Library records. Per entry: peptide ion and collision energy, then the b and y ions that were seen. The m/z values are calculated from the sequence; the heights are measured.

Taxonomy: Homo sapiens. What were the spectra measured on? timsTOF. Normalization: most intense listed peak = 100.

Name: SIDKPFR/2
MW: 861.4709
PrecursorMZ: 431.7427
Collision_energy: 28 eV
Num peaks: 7
201.123 11 b2
316.150 12 b3
322.187 8 y2
419.240 47 y3
547.335 51 y4
662.362 100 y5
775.446 6 y6

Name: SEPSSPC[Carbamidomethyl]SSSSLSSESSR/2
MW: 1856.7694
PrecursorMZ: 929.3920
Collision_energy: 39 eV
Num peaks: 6
478.226 14 y4
488.199 45 b5
652.290 33 y6
832.314 100 b8
852.406 55 y8
939.438 49 y9

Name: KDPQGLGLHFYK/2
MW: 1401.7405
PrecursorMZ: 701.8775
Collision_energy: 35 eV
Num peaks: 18
244.129 75 b2
310.176 63 y2
341.182 43 b3
457.245 100 y3
469.241 57 b4
526.262 37 b5
594.303 53 y4
639.346 95 b6
696.367 45 b7
707.388 33 y5
764.409 46 y6
809.452 31 b8
877.493 51 y7
934.515 35 y8
946.510 33 b9
1062.573 45 y9
1159.626 61 y10
1274.653 64 y11

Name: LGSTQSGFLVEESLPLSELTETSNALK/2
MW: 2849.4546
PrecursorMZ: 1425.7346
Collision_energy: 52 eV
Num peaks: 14
487.251 50 b5
574.283 19 b6
633.357 52 y6
863.447 44 y8
891.457 60 b9
976.531 100 y9
990.525 50 b10
1105.573 47 y10
1119.568 44 b11
1192.606 35 y11
1335.643 19 b13
1402.742 34 y13
1448.727 29 b14
1515.826 33 y14

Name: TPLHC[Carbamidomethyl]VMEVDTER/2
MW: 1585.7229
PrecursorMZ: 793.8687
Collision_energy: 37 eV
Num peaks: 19
304.162 26 y2
312.192 44 b3
405.209 68 y3
449.251 89 b4
520.236 42 y4
609.281 40 b5
619.305 20 y5
708.350 23 b6
748.347 35 y6
839.390 37 b7
879.388 100 y7
968.433 30 b8
978.456 22 y8
1067.501 59 b9
1138.487 38 y9
1182.528 33 b10
1275.546 30 y10
1283.576 27 b11
1388.630 48 y11